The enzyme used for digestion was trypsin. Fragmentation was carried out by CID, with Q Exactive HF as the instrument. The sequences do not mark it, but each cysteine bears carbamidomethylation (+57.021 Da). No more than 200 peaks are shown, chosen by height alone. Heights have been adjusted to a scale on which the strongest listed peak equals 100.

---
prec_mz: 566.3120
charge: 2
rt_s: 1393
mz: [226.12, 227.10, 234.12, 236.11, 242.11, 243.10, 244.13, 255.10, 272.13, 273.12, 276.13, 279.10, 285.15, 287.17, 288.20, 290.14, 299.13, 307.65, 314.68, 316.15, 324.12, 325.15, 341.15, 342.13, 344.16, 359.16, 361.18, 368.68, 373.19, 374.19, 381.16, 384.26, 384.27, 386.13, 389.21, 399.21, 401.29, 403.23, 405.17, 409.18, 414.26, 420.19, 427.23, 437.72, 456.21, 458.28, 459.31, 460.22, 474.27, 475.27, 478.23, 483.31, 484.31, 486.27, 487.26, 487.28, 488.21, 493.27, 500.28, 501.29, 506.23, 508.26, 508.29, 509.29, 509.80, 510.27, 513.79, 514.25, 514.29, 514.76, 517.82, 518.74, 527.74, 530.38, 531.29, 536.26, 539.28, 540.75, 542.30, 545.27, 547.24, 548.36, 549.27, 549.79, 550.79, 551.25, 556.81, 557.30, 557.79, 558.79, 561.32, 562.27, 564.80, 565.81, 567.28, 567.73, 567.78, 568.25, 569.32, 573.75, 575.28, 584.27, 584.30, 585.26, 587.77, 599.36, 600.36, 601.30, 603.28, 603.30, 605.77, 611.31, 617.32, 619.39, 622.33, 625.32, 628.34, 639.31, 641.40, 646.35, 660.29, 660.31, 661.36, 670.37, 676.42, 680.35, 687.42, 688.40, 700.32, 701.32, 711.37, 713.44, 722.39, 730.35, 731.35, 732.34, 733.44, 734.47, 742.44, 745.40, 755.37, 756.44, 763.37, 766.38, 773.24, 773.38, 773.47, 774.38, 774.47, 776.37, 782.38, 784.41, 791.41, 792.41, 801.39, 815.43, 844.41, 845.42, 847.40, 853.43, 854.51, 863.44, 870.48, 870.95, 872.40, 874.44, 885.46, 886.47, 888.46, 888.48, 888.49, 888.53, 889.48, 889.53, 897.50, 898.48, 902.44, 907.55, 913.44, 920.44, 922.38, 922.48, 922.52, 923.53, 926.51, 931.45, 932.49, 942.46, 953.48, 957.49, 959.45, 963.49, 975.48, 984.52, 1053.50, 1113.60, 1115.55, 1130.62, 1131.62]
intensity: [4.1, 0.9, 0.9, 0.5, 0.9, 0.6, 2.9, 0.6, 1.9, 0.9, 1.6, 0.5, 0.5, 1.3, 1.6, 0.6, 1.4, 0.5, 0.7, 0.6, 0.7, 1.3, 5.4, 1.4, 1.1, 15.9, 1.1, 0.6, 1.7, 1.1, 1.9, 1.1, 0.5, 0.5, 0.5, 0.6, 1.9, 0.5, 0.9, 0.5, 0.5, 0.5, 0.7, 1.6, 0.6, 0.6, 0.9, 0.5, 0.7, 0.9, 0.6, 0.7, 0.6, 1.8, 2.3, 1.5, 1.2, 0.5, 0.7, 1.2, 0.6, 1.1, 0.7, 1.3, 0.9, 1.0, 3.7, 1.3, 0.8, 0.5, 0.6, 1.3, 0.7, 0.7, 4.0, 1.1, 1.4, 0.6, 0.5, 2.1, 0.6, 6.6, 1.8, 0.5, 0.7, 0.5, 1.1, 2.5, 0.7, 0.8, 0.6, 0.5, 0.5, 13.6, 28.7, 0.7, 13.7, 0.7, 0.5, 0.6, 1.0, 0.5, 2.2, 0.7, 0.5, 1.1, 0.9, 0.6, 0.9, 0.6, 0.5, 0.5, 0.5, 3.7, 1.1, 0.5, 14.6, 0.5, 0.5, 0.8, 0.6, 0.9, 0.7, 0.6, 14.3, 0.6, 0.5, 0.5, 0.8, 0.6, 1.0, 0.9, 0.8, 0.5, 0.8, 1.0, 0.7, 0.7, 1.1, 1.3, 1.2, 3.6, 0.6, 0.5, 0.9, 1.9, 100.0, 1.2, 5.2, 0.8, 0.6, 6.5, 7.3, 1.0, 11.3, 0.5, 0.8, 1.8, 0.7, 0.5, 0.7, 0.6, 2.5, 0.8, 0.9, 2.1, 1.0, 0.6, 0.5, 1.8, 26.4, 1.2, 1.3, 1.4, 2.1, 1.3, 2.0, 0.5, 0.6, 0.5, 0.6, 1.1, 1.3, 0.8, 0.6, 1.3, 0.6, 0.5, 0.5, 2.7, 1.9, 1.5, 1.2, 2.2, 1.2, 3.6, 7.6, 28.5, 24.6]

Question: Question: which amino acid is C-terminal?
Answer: That is arginine (R).

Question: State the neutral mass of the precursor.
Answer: M = (m/z − 1.00728) × 2 = 1130.609 Da.

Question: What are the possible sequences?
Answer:
1. DKDPGAFLIR (confidence 99%)

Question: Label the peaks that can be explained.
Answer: 226.12 b2-H2O; 244.13 b2; 276.13 internal GAF; 288.20 y2; 341.15 b3-H2O; 342.13 b3-NH3; 359.16 b3; 373.19 internal PGAF; 384.26 y3-NH3; 401.29 y3; 456.21 b4; 486.27 internal PGAFL; 500.28 y9-NH3(2+); 548.36 y4; 584.27 b6; 619.39 y5; 676.42 y6; 756.44 y7-NH3; 773.47 y7; 774.47 y7 13C; 870.48 y8-H2O; 888.49 y8; 1131.62 prec

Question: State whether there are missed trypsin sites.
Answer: The peptide has 1, after K2.

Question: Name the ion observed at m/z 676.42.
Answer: The ion observed at m/z 676.42 is y6. It represents the last 6 residues (GAFLIR), charge 1+.

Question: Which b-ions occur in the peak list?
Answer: b2, b3, b4 and b6.

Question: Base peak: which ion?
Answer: The signal at m/z 773.47 corresponds to y7, namely the last 7 residues (PGAFLIR), charge 1+.